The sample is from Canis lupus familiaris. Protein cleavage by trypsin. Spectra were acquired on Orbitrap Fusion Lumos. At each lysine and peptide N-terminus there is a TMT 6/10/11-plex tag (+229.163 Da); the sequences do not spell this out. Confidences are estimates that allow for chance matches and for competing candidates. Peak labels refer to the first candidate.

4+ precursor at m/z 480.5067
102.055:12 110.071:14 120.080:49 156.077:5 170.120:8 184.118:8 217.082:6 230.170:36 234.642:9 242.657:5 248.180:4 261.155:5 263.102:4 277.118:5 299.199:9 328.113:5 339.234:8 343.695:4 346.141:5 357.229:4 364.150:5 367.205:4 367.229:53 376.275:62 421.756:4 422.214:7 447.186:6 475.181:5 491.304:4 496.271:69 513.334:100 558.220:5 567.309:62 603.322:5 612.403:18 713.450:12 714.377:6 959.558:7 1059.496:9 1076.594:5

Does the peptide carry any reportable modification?
None to report.

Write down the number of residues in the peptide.
Residues: 12.

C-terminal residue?
That is lysine (K).

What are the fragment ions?
102.055  immonium E
110.071  immonium H
120.080  immonium F
184.118  b1++
217.082  internal-TD
230.170  cleaved tag
263.102  internal-DF
277.118  internal-FE
339.234  a1+
346.141  internal-TDF-H2O
357.229  y4++
364.150  internal-TDF
367.229  b1+
376.275  y1+
421.756  y5-H2O++
422.214  b5++
496.271  b2+
513.334  y2+
567.309  b3+
603.322  y8++
612.403  y3+
713.450  y4+
714.377  b4+
1059.496  b7+
1076.594  y7+

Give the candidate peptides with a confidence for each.
HEAFETDFTVHK [99%]

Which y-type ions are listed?
y1, y2, y3, y4, y7 and y8.